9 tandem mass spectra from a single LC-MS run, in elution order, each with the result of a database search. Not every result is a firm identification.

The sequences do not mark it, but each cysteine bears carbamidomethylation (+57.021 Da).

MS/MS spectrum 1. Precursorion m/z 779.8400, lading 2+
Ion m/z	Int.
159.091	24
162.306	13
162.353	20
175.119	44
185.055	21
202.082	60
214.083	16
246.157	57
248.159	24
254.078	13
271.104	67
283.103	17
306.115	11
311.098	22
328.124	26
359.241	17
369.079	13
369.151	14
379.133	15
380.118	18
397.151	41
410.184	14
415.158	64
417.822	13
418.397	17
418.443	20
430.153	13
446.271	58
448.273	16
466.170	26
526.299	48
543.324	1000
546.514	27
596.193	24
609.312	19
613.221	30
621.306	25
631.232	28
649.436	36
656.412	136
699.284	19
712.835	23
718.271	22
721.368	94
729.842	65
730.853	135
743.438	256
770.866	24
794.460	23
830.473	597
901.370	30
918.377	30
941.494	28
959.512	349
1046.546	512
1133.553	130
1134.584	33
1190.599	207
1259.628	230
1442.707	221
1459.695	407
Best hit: SNS[Phospho]GSSESSLPSLAR [high, 99%]
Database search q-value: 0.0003 | Neutral mass: 1557.665 Da
Fragment annotation: 175.12 = y1, 185.06 = b2-NH3, 202.08 = b2, 246.16 = y2, 271.10 = b3-H3PO4, 328.12 = b4-H3PO4, 359.24 = y3, 369.08 = b3, 415.16 = b5-H3PO4, 446.27 = y4, 526.30 = y5-NH3, 543.32 = y5, 631.23 = b7-H3PO4, 656.41 = y6, 718.27 = b8-H3PO4, 730.85 = prec-H3PO4^2, 743.44 = y7, 830.47 = y8, 918.38 = b10-H3PO4, 941.49 = y9-H2O, 959.51 = y9, 1046.55 = y10, 1190.60 = y12, 1259.63 = y13-H3PO4

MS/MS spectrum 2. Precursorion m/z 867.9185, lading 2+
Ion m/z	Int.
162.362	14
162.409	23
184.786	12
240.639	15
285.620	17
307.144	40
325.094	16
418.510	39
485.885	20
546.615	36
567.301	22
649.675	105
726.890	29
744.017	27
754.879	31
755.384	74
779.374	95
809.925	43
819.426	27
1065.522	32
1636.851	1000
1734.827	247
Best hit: KGS[Phospho]FGLSAKPDFLCK [medium, 75%] / KGSFGLS[Phospho]AKPDFLCK [very low, 10%]
The peaks do not settle the modification site.
Neutral mass: 1733.822 Da
Fragment annotation, assuming the first: 307.14 = y2, 567.30 = y4, 754.88 = y14-H3PO4^2, 779.37 = y6, 1065.52 = y9, 1734.83 = prec

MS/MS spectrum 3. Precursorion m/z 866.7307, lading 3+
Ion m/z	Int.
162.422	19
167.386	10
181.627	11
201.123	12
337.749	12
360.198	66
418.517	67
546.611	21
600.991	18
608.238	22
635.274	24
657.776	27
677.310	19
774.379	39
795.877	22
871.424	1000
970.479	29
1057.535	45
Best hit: LAHDES[Phospho]PGNNVVDISVPPTTDGQR [fairly high, 85%]
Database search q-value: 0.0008 | Neutral mass: 2597.170 Da
Fragment annotation: 201.12 = internal-IS, 360.20 = y3, 635.27 = b6-H3PO4, 677.31 = y6, 774.38 = y7, 871.42 = y8, 970.48 = y9, 1057.54 = y10

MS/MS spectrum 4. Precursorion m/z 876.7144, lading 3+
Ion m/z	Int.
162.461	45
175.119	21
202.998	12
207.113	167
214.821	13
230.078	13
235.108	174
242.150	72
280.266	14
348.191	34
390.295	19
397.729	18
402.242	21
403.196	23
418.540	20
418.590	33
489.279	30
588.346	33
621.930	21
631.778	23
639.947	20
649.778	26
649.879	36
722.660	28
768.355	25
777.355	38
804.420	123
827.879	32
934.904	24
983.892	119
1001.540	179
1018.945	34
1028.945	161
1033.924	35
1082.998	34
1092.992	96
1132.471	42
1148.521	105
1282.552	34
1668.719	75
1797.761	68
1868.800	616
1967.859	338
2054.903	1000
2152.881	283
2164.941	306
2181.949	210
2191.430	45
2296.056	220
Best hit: AYLQSVAEDRDYMS[Phospho]DSEVSNIR [high, 98%]
Neutral mass: 2627.121 Da
Fragment annotation: 175.12 = y1, 207.11 = a2, 235.11 = b2, 242.15 = internal-LQ, 348.19 = b3, 402.24 = y3, 489.28 = y4, 588.35 = y5, 777.36 = y13-H3PO4^2, 804.42 = y7, 934.90 = y16-H3PO4^2, 983.89 = y16^2, 1132.47 = y19-NH3^2, 1148.52 = y20-H3PO4^2, 1668.72 = y14-H3PO4, 1797.76 = y15-H3PO4, 1868.80 = y16-H3PO4, 1967.86 = y17-H3PO4, 2054.90 = y18-H3PO4, 2152.88 = y18, 2296.06 = y20-H3PO4

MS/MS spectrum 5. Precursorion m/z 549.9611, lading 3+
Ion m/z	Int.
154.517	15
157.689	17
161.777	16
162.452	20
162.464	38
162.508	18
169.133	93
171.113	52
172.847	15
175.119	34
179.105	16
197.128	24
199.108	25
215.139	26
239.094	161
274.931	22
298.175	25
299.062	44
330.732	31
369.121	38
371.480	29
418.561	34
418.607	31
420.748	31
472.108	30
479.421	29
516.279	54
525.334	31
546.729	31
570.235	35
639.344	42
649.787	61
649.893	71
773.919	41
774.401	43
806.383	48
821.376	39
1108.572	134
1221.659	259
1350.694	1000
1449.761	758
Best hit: TPVEITALEESFRR [fairly high, 90%]
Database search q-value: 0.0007 | Neutral mass: 1646.861 Da
Fragment annotation: 169.13 = internal-PV-CO, 171.11 = a2, 175.12 = y1, 197.13 = internal-PV, 199.11 = b2, 215.14 = internal-IT, 298.18 = b3, 516.28 = y13^3, 773.92 = y13^2, 806.38 = y6-NH3, 1108.57 = y9, 1221.66 = y10, 1350.69 = y11, 1449.76 = y12

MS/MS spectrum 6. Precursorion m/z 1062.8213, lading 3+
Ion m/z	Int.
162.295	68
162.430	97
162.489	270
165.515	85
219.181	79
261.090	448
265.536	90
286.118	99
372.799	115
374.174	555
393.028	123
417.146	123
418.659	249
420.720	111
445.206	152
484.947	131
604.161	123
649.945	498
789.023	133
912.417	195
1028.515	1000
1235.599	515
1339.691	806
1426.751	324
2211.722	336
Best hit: MELASSPSQES[Phospho]PADIHSPLTPPVTADLCR [medium, 65%] / MELASSPS[Phospho]QESPADIHSPLTPPVTADLCR [very low, 10%] / MELASSPSQESPADIHS[Phospho]PLTPPVTADLCR [very low, 10%]
The peaks do not settle the modification site.
Neutral mass: 3185.442 Da
Fragment annotation, assuming the first: 261.09 = b2, 374.17 = b3, 445.21 = b4, 1028.52 = y9, 1235.60 = y23-H3PO4^2, 1339.69 = y12, 1426.75 = y13

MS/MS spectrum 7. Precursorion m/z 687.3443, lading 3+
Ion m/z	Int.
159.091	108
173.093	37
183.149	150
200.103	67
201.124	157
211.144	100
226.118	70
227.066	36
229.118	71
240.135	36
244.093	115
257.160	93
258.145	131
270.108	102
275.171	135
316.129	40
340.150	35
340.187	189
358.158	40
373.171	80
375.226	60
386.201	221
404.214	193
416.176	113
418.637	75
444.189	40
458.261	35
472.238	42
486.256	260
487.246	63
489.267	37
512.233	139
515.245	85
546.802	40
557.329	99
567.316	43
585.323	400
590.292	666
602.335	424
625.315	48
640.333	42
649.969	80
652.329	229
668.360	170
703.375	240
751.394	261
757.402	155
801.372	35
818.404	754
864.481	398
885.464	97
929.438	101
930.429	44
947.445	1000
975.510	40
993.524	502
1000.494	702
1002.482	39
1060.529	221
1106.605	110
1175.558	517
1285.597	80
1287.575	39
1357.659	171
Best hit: DKEIVTAQDLEDIWEQK [high, 99%]
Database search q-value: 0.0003 | Neutral mass: 2059.011 Da
Fragment annotation: 159.09 = immonium W, 173.09 = internal-TA, 200.10 = internal-AQ, 201.12 = internal-VT, 226.12 = b2-H2O, 229.12 = internal-DL, 244.09 = internal-QD, 257.16 = y2-H2O, 258.15 = y2-NH3, 275.17 = y2, 316.13 = internal-WE, 340.15 = internal-DLE-H2O, 358.16 = internal-DLE, 373.17 = b3, 386.20 = y3-H2O, 404.21 = y3, 416.18 = internal-TAQD, 444.19 = internal-WEQ, 458.26 = a4, 486.26 = b4, 557.33 = a5, 567.32 = b5-H2O, 585.32 = b5, 590.29 = y4, 668.36 = b6-H2O, 703.38 = y5, 757.40 = b7, 801.37 = y6-NH3, 818.40 = y6, 885.46 = b8, 929.44 = y7-H2O, 947.45 = y7, 1000.49 = b9, 1060.53 = y8, 1175.56 = y9, 1285.60 = y10-H2O

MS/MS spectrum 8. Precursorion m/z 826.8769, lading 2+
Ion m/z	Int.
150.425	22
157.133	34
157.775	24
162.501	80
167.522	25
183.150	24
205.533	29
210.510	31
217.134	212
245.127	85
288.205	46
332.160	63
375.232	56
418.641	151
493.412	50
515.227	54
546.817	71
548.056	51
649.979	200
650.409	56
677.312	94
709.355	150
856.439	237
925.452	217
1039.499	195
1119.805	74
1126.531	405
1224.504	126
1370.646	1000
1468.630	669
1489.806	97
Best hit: ALPFSNS[Phospho]FGNYSIR [high, 99%]
Neutral mass: 1651.739 Da
Fragment annotation: 157.13 = a2, 217.13 = internal-PF-CO, 245.13 = internal-PF, 288.21 = y2, 332.16 = internal-PFS, 375.23 = y3, 709.36 = y6, 856.44 = y7, 925.45 = y8-H3PO4, 1039.50 = y9-H3PO4, 1126.53 = y10-H3PO4, 1224.50 = y10, 1370.65 = y12-H3PO4, 1468.63 = y12

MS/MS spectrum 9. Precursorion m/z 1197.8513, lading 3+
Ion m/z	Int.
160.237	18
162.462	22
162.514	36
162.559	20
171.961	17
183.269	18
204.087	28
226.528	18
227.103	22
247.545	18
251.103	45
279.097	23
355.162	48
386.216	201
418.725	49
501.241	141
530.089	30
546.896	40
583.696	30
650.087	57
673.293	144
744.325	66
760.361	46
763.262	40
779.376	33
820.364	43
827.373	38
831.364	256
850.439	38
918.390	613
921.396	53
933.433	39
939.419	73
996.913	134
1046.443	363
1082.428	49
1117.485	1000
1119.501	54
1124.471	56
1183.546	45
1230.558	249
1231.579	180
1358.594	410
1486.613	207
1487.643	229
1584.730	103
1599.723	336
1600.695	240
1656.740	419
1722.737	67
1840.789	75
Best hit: DYFGDFIEHYAQLGPSS[Phospho]PEQIAQSSAGDDGGPR [fairly high, 95%]
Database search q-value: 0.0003 | Neutral mass: 3590.532 Da
Fragment annotation: 227.10 = internal-PE, 251.10 = a2, 279.10 = b2, 355.16 = internal-PEQ, 386.22 = y4, 501.24 = y5, 673.29 = y7, 744.33 = y8, 820.36 = b14-NH3^2, 827.37 = y17-H3PO4^2, 831.36 = y9, 918.39 = y10, 996.91 = y20^2, 1046.44 = y11, 1117.49 = y12, 1124.47 = b9, 1230.56 = y13, 1358.59 = b11, 1486.61 = b12, 1487.64 = y15, 1584.73 = y16, 1599.72 = b13, 1656.74 = b14, 1840.79 = b16

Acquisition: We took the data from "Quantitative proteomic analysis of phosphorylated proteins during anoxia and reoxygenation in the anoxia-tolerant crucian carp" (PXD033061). Sample from Carassius carassius. Recorded for this sample: material: brain; extract: phosphopeptides (TiO2 enrichment). The protease used was trypsin. Instrument: Q Exactive.